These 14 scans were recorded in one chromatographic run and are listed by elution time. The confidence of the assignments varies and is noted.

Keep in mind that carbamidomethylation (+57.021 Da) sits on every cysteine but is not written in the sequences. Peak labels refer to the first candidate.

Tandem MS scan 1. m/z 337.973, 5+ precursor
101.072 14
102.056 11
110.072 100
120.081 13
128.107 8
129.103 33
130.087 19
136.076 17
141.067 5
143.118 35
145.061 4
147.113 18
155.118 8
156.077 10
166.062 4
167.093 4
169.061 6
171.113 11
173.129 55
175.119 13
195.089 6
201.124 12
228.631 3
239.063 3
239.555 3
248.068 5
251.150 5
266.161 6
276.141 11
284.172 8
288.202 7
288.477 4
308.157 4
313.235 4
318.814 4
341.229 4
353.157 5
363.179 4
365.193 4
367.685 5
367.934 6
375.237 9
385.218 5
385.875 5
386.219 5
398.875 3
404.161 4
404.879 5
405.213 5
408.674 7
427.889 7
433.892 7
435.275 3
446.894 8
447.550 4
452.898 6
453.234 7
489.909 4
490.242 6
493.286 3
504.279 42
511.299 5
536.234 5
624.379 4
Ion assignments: y1 +K = 147.113, y2 +H = 284.172, y4 +NI = 511.299, y5 +I = 624.379, y9+++ = 385.875, y10+++ +G = 404.879, y11+++ +S = 433.892, y12+++ +G = 452.898, b2 +TV = 201.124, y1-H2O = 129.103, y1-NH3 = 130.087, y2-H2O = 266.161, y4-H2O = 493.286, a2 = 173.129, internal HIN = 365.193, imm. Q = 101.072, imm. E = 102.056, imm. H = 110.072, y10+++ M+1 = 405.213, y12+++ M+1 = 453.234
Candidates: {"TVQ(+0.98)GSGHQEHINIHK": 0.50, "TVQGSGHQ(+0.98)EHINIHK": 0.45}
The peaks do not settle the modification site.
Source protein: Src substrate cortactin (CTTN, Q14247)
Location: 43-57
Measured neutral mass: 1684.829 Da

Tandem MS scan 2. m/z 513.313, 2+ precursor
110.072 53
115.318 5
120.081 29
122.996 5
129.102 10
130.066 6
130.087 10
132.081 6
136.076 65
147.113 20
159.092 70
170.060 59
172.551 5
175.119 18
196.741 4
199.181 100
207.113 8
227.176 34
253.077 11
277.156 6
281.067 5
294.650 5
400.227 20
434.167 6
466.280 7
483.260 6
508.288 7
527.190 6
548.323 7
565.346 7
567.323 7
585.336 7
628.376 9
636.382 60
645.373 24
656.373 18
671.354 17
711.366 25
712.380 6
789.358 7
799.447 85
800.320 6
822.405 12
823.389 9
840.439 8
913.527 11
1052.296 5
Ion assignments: y1 +K = 147.113, y3 +YR = 466.280, y4 +V = 565.346, y5 +A = 636.382, y6 +Y = 799.447, y6++ = 400.227, b2 +LL = 227.176, y1-H2O = 129.102, y1-NH3 = 130.087, y4-NH3 = 548.323, a2 = 199.181, internal LY = 277.156, imm. Y = 136.076
Candidates: {"LLYAVYRK": 0.99}
Molecular formula: C50H80N12O11
Source protein: Prolyl endopeptidase FAP (FAP, Q12884)
Location: 584-591
Measured neutral mass: 1024.611 Da

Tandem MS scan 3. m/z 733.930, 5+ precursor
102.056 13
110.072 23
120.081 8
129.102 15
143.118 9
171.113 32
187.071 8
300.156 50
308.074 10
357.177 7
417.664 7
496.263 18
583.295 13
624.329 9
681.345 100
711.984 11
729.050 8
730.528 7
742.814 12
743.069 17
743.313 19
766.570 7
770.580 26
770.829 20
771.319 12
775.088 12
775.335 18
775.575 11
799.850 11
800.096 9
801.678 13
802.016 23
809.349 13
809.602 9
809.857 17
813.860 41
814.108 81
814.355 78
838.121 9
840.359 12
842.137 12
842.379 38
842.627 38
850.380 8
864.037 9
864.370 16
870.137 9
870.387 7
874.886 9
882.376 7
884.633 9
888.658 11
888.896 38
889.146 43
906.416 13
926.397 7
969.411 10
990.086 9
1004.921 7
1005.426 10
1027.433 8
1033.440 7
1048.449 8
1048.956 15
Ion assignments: y4 = 496.263, y5 +S = 583.295, y8 +GEH = 906.416, y19+++ = 711.984, y22+++ +GPD = 801.678, y28+++ = 990.086, b2 +LG = 171.113, b3 +E = 300.156, y16-H2O++ = 888.896, a2 = 143.118, internal GELG = 357.177, imm. E = 102.056, imm. H = 110.072, imm. F = 120.081, y22+++ M+1 = 802.016
Candidates: {"LGELGVQGGHQADGPDHDSDRGCGFPVGEHSPHSR picked at isotope +1": 0.25, "LGELGVQ(+0.98)GGHQADGPDHDSDRGCGFPVGEHSPHSR": 0.20, "LGELGVQGGHQ(+0.98)ADGPDHDSDRGCGFPVGEHSPHSR": 0.15}
Measured neutral mass: 3664.614 Da (M+1 peak)

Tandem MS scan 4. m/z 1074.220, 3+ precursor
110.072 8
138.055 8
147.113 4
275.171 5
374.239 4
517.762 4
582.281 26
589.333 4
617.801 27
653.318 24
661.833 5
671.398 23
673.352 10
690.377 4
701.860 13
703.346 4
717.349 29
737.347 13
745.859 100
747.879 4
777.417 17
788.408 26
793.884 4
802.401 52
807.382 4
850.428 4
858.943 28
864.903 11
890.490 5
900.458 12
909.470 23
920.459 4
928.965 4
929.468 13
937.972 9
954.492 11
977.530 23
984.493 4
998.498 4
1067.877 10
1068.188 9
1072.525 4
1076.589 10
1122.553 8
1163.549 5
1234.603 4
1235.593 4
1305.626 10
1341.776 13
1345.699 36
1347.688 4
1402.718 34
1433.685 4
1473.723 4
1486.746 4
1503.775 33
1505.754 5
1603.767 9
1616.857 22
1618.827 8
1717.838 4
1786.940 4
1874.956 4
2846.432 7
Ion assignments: y1 +K = 147.113, y2 +Q = 275.171, y3 +V = 374.239, y5 +SQ = 589.333, y6 +T = 690.377, y7 +S = 777.417, y8 +L = 890.490, y9 +S = 977.530, y10 +V = 1076.589, y13 +PGD = 1345.699, y13++ = 673.352, y14 +G = 1402.718, y14++ = 701.860, y15 +T = 1503.775, y16 +L = 1616.857, y18 +GI = 1786.940, b6 = 807.382, b7 +L = 920.459, b8++ +N = 517.762, b9 +E = 1163.549, b9++ = 582.281, b10 +A = 1234.603, b10++ = 617.801, b11 +A = 1305.626, b11++ = 653.318, b12 +Q = 1433.685, b12++ = 717.349, b13++ +G = 745.859, b14 +I = 1603.767, b14++ = 802.401, b15++ +L = 858.943, b16++ +T = 909.470, b17 +G = 1874.956, b17++ = 937.972, b20++ +PGD = 1072.525, b27 = 2846.432, y15-NH3 = 1486.746, b13-NH3++ = 737.347, b14-NH3++ = 793.884, b15-NH3++ = 850.428, b16-H2O++ = 900.458, b17-H2O++ = 928.965, b17-NH3++ = 929.468, p-H2O+++ = 1067.877, p-NH3+++ = 1068.188, imm. H = 110.072
Candidates: {"RQQHEQLNEAAQGILTGPGDVSLSTSQVQK picked at isotope +1": 0.90}
Molecular formula: C134H223N43O49
Source protein: Microtubule-actin cross-linking factor 1, isoforms 1/2/3/4/5 (MACF1, Q9UPN3)
Location: 4631-4660
Measured neutral mass: 3219.638 Da (M+1 peak)

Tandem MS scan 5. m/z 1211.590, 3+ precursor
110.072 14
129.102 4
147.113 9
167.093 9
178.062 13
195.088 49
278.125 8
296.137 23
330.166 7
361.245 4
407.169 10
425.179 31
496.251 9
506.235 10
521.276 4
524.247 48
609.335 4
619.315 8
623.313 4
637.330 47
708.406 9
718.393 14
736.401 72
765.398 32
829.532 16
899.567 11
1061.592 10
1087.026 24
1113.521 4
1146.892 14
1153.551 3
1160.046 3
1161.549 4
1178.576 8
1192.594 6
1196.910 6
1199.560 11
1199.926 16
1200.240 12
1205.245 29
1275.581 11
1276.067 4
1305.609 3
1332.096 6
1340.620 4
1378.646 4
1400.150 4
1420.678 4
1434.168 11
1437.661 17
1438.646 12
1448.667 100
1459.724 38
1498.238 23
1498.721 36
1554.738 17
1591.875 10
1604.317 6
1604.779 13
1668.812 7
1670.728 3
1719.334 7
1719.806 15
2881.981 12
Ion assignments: y1 +K = 147.113, y3 +TL = 361.245, y4 +C = 521.276, y6 +PF = 765.398, y12 = 1459.724, y19++ = 1160.046, y23++ = 1400.150, y24++ +P = 1448.667, y25++ +V = 1498.238, y26++ +I = 1554.738, y27++ +V = 1604.317, y28++ +E = 1668.812, y29++ +T = 1719.334, b2 +GH = 195.088, b3 +T = 296.137, b4 +E = 425.179, b5 +V = 524.247, b6 +I = 637.330, b7 +V = 736.401, b19++ = 1087.026, b25++ = 1434.168, y1-H2O = 129.102, b3-H2O = 278.125, b4-H2O = 407.169, b5-H2O = 506.235, b6-H2O = 619.315, b7-H2O = 718.393, a2 = 167.093, a5 = 496.251, a6 = 609.335, a7 = 708.406, p-H2O+++ = 1205.245, internal TEV = 330.166, imm. H = 110.072
Candidates: {"GHTEVIVPHLTESYNSHRDPPEEEIPFCTLK picked at isotope +1": 0.90}
Molecular formula: C160H243N43O52S
Source protein: Ubiquitin-like modifier-activating enzyme 6 (UBA6, A0AVT1)
Location: 598-628
Measured neutral mass: 3631.748 Da (M+1 peak)

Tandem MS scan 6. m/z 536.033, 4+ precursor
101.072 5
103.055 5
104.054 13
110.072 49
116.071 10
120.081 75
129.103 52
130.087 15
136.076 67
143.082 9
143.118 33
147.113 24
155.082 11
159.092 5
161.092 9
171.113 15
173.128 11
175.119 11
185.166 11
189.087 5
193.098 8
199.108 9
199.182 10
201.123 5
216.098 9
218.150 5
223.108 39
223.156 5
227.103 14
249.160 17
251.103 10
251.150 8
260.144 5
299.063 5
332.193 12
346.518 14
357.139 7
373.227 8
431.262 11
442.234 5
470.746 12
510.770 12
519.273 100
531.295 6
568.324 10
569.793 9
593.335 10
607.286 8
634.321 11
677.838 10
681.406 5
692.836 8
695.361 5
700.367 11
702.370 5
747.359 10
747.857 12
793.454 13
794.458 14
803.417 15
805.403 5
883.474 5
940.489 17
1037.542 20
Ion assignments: y1 +K = 147.113, y2 +A = 218.150, y3 +N = 332.193, y4 +V = 431.262, y5 +H = 568.324, y6 +L = 681.406, y8++ +SD = 442.234, y9 +G = 940.489, y9++ = 470.746, y10 +P = 1037.542, y10++ = 519.273, y10+++ = 346.518, y11++ +T = 569.793, b2 +MK = 260.144, b3 +L = 373.227, b7 = 803.417, y1-H2O = 129.103, y1-NH3 = 130.087, y2-NH3 = 201.123, internal GI-CO = 143.118, internal PG = 155.082, internal ST-CO = 161.092, internal GI = 171.113, internal ST = 189.087, internal TP = 199.108, internal LH-CO = 223.156, internal PQ(+0.98) = 227.103, internal LH = 251.150, internal PGSD = 357.139, internal PGSDLH = 607.286, imm. M = 104.054, imm. H = 110.072, imm. F = 120.081
Candidates: {"MKLPQ(+0.98)FGISTPGSDLHVNAK": 0.95}
Molecular formula: C95H153N25O29S
Source protein: Neuroblast differentiation-associated protein AHNAK (AHNAK, Q09666)
Location: 5406-5425
Measured neutral mass: 2140.103 Da

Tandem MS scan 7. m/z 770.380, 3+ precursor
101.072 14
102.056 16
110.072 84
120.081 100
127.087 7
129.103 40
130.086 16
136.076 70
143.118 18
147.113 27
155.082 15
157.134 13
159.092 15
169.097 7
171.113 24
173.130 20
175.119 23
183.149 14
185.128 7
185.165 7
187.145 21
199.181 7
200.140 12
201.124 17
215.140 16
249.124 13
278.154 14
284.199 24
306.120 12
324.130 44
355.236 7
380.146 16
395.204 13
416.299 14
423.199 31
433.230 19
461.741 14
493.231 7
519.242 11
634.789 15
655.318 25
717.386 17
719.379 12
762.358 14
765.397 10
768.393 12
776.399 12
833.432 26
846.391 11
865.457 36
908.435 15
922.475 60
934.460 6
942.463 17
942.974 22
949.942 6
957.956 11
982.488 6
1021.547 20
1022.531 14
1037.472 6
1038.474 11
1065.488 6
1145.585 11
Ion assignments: y1 +K = 147.113, y7 = 655.318, y8 +L = 768.393, y9 +P = 865.457, y9++ = 433.230, y10 +G = 922.475, y10++ = 461.741, y11 +V = 1021.547, b3 +GQ(+0.98)H = 324.130, b4 +V = 423.199, y1-H2O = 129.103, y1-NH3 = 130.086, y4-NH3 = 395.204, b3-H2O = 306.120, internal GP-CO = 127.087, internal LG-CO = 143.118, internal GP = 155.082, internal LG = 171.113, internal VT-CO = 173.130, internal VT = 201.124, internal FT = 249.124, imm. Q = 101.072, imm. E = 102.056, imm. H = 110.072, imm. F = 120.081
Candidates: {"GQ(+0.98)HVTGSPFQFTVGPLGEGGAHK": 0.90}
Molecular formula: C103H153N29O32
Source protein: Filamin-B (FLNB, O75369)
Location: 2173-2195
Measured neutral mass: 2308.118 Da

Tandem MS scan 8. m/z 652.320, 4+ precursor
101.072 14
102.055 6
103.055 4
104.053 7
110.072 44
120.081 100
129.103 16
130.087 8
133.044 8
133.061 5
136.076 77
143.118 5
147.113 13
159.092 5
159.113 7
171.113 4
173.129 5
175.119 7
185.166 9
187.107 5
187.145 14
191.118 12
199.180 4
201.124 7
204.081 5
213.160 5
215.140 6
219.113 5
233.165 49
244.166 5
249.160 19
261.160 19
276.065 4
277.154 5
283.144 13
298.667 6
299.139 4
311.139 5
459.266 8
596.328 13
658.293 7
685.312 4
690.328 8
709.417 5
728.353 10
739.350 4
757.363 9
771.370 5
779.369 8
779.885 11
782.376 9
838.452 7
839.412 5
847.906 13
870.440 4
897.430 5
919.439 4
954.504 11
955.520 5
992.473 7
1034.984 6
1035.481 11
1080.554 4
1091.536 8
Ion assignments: y1 +R = 175.119, y4 +NLG = 459.266, y5 +H = 596.328, y5++ = 298.667, y6 +I = 709.417, y7 +E = 838.452, y9 +NQ = 1080.554, y13++ = 779.369, y14++ +H = 847.906, y15++ +V = 897.430, y18++ +SGM = 1034.984, y18+++ = 690.328, y19++ +L = 1091.536, y20+++ +Y = 782.376, b2 +LF = 261.160, a2 = 233.165, internal LG-CO = 143.118, internal LG = 171.113, internal LS-CO = 173.129, internal LS = 201.124, internal YL-CO = 249.160, internal YL = 277.154, internal FY-CO = 283.144, internal FY = 311.139, imm. Q = 101.072, imm. E = 102.055, imm. M = 104.053, imm. H = 110.072, imm. F = 120.081, imm. Y = 136.076, y18++ M+1 = 1035.481
Candidates: {"LFYLSGMVHGEYQNQEIHNLGR picked at isotope +1": 0.90}
Molecular formula: C116H173N33O34S
Source protein: Ribosome biogenesis protein BMS1 homolog (BMS1, Q14692)
Location: 216-237
Measured neutral mass: 2605.251 Da (M+1 peak)

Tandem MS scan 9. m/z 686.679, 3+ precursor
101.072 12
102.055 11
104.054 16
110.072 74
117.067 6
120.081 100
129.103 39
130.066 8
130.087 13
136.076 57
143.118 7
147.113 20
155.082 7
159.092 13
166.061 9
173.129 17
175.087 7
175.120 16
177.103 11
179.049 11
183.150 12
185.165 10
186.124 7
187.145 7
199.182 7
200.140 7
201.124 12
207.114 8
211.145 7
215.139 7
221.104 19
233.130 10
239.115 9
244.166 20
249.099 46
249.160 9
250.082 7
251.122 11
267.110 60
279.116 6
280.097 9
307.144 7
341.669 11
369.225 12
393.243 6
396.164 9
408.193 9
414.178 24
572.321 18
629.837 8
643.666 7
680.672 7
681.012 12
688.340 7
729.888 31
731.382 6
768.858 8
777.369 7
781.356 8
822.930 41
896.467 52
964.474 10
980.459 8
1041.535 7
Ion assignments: y1 +R = 175.120, y3 +PP = 369.225, y6++ +FRI = 393.243, y9++ +QTE = 572.321, y10++ +D = 629.837, y12++ +SI = 729.888, y13++ +W = 822.930, y14++ +F = 896.467, y15+++ +H = 643.666, b2 +EH = 267.110, b3 +F = 414.178, b2-H2O = 249.099, b3-H2O = 396.164, a1 = 102.055, a2 = 239.115, p-H2O+++ = 680.672, p-NH3+++ = 681.012, internal SI-CO = 173.129, internal IP-CO = 183.150, internal SI = 201.124, internal IP = 211.145, imm. Q = 101.072, imm. H = 110.072, imm. F = 120.081, imm. W = 159.092
Candidates: {"EHFWSIDQTEFRIPPR": 0.99}
Molecular formula: C95H136N26O26
Source protein: Myoferlin (MYOF, Q9NZM1)
Location: 1867-1882
Measured neutral mass: 2057.015 Da

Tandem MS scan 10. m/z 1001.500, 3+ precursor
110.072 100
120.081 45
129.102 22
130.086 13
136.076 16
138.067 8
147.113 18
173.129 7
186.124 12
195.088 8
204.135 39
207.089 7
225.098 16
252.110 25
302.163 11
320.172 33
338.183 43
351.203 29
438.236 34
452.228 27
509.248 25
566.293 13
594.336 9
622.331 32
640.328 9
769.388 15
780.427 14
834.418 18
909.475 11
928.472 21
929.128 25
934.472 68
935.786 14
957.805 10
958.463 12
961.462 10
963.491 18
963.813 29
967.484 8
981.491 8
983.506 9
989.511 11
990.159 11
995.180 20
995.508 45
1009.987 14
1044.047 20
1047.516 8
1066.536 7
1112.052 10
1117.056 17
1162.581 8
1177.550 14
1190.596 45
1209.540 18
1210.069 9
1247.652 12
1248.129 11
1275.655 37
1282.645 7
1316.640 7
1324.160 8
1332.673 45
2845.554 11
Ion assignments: y1 +K = 147.113, y2 +G = 204.135, y3 +F = 351.203, y4 +S = 438.236, y5 +Q = 566.293, y7 +TL = 780.427, y8 +E = 909.475, y16++ = 928.472, y17++ +Y = 1009.987, y18++ +L = 1066.536, y19++ +T = 1117.056, y20++ +F = 1190.596, y22++ +GI = 1275.655, y23++ +N = 1332.673, y24+++ +H = 934.472, b3 +LSH = 338.183, b4 +N = 452.228, b5 +G = 509.248, b6 +I = 622.331, b14++ = 834.418, b22++ = 1282.645, y1-H2O = 129.102, y1-NH3 = 130.086, y2-H2O = 186.124, y23-NH3++ = 1324.160, b3-H2O = 320.172, b17-H2O++ = 981.491, a2 = 173.129, a6 = 594.336, p-H2O+++ = 995.180, p-NH3+++ = 995.508, internal SH-H2O = 207.089, internal SH = 225.098, internal HN = 252.110, imm. H = 110.072, imm. F = 120.081, imm. Y = 136.076
Candidates: {"LSHNGIFTLYSYRDPNTIETLQSFGK picked at isotope +1": 0.90}
Molecular formula: C136H205N35O42
Source protein: Presequence protease, mitochondrial (PITRM1, Q5JRX3)
Location: 912-937
Measured neutral mass: 3001.478 Da (M+1 peak)

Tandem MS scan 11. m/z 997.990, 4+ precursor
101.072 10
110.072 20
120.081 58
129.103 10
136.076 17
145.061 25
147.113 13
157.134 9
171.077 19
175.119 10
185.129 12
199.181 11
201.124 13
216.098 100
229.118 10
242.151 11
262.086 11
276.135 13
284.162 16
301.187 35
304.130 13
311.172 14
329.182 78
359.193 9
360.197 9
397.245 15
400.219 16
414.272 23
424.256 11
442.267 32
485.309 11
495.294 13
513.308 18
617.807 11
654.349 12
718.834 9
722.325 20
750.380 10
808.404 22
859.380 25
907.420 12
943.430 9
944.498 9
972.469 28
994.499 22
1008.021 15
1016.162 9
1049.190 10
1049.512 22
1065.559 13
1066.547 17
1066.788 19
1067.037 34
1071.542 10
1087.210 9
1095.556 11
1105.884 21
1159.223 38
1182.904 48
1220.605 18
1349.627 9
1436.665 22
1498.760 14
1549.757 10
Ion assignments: y1 +R = 175.119, y6 = 722.325, y7 +H = 859.380, y8 +L = 972.469, y9 +V = 1071.542, y10++ +Y = 617.807, y11 +D = 1349.627, y12 +S = 1436.665, y12++ = 718.834, y13 +L = 1549.757, y18++ = 1008.021, y28+++ = 1049.512, y29+++ +I = 1087.210, b2 +SG = 145.061, b3 +A = 216.098, b4 +L = 329.182, b5 +L = 442.267, b6 +A = 513.308, b24++ = 1220.605, b4-H2O = 311.172, b5-H2O = 424.256, b6-H2O = 495.294, a4 = 301.187, a5 = 414.272, a6 = 485.309, internal AL-CO = 157.134, internal AL = 185.129, internal LS = 201.124, internal GAL = 242.151, imm. H = 110.072, imm. Y = 136.076
Candidates: {"SGALLACGIVNSGVRN(+0.98)ECDPALALLSDYVLHNSNTMR": 0.40, "SGALLACGIVN(+0.98)SGVRNECDPALALLSDYVLHNSNTMR": 0.40, "SGALLACGIVNSGVRNECDPALALLSDYVLHNSNTMR picked at isotope +1": 0.10}
Source protein: 26S proteasome non-ATPase regulatory subunit 2 (PSMD2, Q13200)
Location: 442-478
Measured neutral mass: 3987.931 Da

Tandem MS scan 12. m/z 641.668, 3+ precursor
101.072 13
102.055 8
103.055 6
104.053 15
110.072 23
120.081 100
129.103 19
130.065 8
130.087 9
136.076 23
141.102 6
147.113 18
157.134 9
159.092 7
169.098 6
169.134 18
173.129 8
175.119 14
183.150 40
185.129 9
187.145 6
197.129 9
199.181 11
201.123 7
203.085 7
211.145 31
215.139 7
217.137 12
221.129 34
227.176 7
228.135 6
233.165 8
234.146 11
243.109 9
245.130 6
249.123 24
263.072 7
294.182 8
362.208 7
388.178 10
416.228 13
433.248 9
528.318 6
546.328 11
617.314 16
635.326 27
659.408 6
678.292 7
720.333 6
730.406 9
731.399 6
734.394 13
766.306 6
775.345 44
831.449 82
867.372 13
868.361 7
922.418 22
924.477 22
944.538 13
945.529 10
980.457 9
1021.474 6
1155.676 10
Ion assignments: y1 +K = 147.113, y2 +S = 234.146, y6 = 678.292, y7 +P = 775.345, y7++ = 388.178, y8 +F = 922.418, y9 +V = 1021.474, b2 +TF = 249.123, b3 +L = 362.208, b4 +A = 433.248, b5 +L = 546.328, b6 +I = 659.408, y1-H2O = 129.103, y1-NH3 = 130.087, b5-H2O = 528.318, a2 = 221.129, p-H2O+++ = 635.326, imm. Q = 101.072, imm. E = 102.055, imm. F = 120.081
Candidates: {"TFLALINQVFPAEEDSK picked at isotope +1": 0.90}
Molecular formula: C88H136N20O28
Source protein: Unconventional myosin-VI (MYO6, Q9UM54)
Location: 40-56
Measured neutral mass: 1921.982 Da (M+1 peak)

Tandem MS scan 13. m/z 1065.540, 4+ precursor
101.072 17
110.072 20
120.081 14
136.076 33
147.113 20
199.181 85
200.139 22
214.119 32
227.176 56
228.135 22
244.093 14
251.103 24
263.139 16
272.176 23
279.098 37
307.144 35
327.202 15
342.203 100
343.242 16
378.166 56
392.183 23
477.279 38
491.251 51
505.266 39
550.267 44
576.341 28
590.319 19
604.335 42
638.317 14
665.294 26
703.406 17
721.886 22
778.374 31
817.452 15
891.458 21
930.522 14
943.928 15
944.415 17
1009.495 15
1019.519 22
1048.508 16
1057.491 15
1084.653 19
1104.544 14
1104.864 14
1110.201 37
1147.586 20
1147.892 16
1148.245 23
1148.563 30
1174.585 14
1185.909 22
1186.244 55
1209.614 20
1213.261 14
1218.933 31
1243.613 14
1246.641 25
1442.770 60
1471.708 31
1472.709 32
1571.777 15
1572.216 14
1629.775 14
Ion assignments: y1 +K = 147.113, y2 +C = 307.144, y5 +SGV = 550.267, y6 +D = 665.294, y7 +L = 778.374, y8 +L = 891.458, y9 +Q = 1019.519, y10 +Q = 1147.586, y11 +V = 1246.641, y13 +PV = 1442.770, y13++ = 721.886, y21++ = 1174.585, y29++ = 1571.777, y31+++ +AD = 1110.201, y32+++ +I = 1147.892, y33+++ +N = 1185.909, y34+++ +V = 1218.933, b2 +LL = 227.176, b3 +D = 342.203, b4 +Y = 505.266, b5 +V = 604.335, b6 +V = 703.406, b7 +N = 817.452, b8 +I = 930.522, b14-NH3 = 1471.708, a2 = 199.181, a5 = 576.341, internal NI-CO = 200.139, internal VN = 214.119, internal NI = 228.135, internal YS = 251.103, internal YV = 263.139, internal DY = 279.098, internal VNI = 327.202, internal DYV = 378.166, internal LDY = 392.183, internal LDYV = 491.251, imm. Q = 101.072, imm. H = 110.072, imm. F = 120.081, imm. Y = 136.076, y33+++ M+1 = 1186.244, b14-NH3 M+1 = 1472.709
Candidates: {"LLDYVVNIADSNGNTALHYSVSHANFPVVQQLLDSGVCK picked at isotope +1": 0.75, "LLDYVVNIADSN(+0.98)GNTALHYSVSHANFPVVQQLLDSGVCK": 0.10}
Source protein: KN motif and ankyrin repeat domain-containing protein 2 (KANK2, Q63ZY3)
Location: 655-693
Measured neutral mass: 4258.131 Da (M+1 peak)

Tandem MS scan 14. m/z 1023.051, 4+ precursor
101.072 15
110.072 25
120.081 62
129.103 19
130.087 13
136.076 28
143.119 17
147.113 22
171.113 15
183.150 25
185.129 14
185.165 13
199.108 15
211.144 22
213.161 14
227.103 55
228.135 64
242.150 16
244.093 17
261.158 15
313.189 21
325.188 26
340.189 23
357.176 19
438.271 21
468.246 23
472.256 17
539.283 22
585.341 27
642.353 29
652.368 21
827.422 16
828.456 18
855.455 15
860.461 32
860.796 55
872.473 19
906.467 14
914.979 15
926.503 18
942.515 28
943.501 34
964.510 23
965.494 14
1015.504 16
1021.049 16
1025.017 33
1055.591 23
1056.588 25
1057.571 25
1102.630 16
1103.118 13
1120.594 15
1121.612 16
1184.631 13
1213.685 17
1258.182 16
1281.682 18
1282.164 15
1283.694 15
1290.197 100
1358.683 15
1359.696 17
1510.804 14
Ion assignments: y1 +K = 147.113, y13 = 1358.683, y17++ = 914.979, y18++ +V = 964.510, y19++ +L = 1021.049, y21++ +QA = 1120.594, y24++ +PEI = 1290.197, y24+++ = 860.461, b2 +IN = 228.135, b3 +P = 325.188, b4 +L = 438.271, b5 +F = 585.341, b9 = 942.515, b10 +L = 1055.591, y1-H2O = 129.103, y1-NH3 = 130.087, y17-NH3++ = 906.467, y24-CH4SO++ = 1258.182, y24-NH3++ = 1281.682, internal AGL = 242.150, internal QAL = 313.189, internal PEI = 340.189, internal LEN = 357.176, internal PEIQ = 468.246, internal NPLF = 472.256, internal PEIQA = 539.283, internal PEIQAL = 652.368, imm. Q = 101.072, imm. H = 110.072, imm. F = 120.081, y24+++ M+1 = 860.796, b10 M+1 = 1056.588, y13 M+1 = 1359.696
Candidates: {"INPLFTGQALLENVPEIQALVQTLQGPFHTAGLLNM(+15.99)GK": 0.90}
Molecular formula: C185H298N48O54S
Source protein: 2-oxoadipate dehydrogenase complex component E1 (DHTKD1, Q96HY7)
Location: 73-110
Measured neutral mass: 4088.175 Da

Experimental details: The sample originates from Homo sapiens. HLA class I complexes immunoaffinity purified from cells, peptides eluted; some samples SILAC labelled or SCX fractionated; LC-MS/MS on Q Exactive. Sample details: material: cells; extract: HLA class I bound peptides (immunoprecipitation); fraction: SCX fraction 3. The spectra were recorded with HCD fragmentation.